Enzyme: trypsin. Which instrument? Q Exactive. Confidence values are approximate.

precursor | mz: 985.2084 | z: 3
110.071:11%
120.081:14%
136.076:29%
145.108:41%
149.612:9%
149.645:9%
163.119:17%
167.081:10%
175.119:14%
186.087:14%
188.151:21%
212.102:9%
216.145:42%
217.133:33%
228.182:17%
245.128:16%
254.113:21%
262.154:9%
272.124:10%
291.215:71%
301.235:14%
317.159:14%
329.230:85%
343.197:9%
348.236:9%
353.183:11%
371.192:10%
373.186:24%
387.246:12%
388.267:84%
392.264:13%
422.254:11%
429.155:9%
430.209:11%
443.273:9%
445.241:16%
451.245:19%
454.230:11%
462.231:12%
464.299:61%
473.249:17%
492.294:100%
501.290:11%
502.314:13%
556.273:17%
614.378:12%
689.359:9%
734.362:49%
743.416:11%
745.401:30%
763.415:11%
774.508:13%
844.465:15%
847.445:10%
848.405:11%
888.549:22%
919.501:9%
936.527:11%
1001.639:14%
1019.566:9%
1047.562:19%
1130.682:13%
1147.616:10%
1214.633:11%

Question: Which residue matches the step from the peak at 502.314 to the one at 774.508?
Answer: The match is lysine (K) with an iTRAQ 4-plex tag: gap 272.194, residue mass 272.197.

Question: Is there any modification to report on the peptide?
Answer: Yes, the peptide carries an iTRAQ 4-plex tag on the N-terminus, an iTRAQ 4-plex tag on K20 and an iTRAQ 4-plex tag on K23.

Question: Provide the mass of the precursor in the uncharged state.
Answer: 2952.603 Da, from (m/z − 1.00728) × 3.

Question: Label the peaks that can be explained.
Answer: 120.081 Imm-F, 136.076 Imm-Y, 145.108 whole tag, 186.087 int GQ, 188.151 a1, 212.102 int NP, 216.145 b1, 217.133 int PF-CO, 245.128 int PF, 254.113 int PSS-H2O, 272.124 int PSS, 291.215 y1, 301.235 a2, 329.230 b2, 371.192 int PSSV, 373.186 int QPF, 387.246 int NK[iTRAQ4plex], 388.267 y2, 430.209 int GQPF, 464.299 a3, 492.294 b3, 501.290 int NK[iTRAQ4plex]N, 502.314 y3, 556.273 int PSSVGQ, 614.378 int INK[iTRAQ4plex]N, 745.401 b6-H2O, 763.415 b6, 774.508 y4, 844.465 b7-H2O, 888.549 y5, 919.501 b8, 1001.639 y6, 1019.566 a9, 1047.562 b9, 1130.682 y7

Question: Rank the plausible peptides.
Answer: [iTRAQ4plex]-ALYPSSVGQPFQGAYLEINK[iTRAQ4plex]NPK[iTRAQ4plex]
Posterior probability: 99%

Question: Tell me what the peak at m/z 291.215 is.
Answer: The peak at m/z 291.215 is y1: the last residue (K), charge 1+.